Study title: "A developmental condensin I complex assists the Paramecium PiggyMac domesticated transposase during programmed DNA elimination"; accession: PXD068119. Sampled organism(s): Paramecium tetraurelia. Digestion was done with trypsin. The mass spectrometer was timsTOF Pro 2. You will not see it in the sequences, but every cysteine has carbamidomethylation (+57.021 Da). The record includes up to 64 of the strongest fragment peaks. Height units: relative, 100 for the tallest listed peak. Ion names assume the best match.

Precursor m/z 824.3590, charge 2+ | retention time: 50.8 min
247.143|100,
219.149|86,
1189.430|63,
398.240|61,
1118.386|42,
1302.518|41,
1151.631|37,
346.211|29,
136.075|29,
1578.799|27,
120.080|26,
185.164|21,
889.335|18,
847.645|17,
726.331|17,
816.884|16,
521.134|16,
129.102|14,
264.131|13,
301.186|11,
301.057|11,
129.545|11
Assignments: 1118.39 y9 | 1189.43 y10 +A | 1302.52 y11 +L | 247.14 b2 +FV | 346.21 b3 +V | 129.10 y1-H2O | 219.15 a2 | 120.08 immonium F | 136.08 immonium Y
ID: FVVLADDCSEDSYK
Estimated confidence: 0.80
Other possibilities: something unlisted (0.20)
Observed mass: 1646.703 Da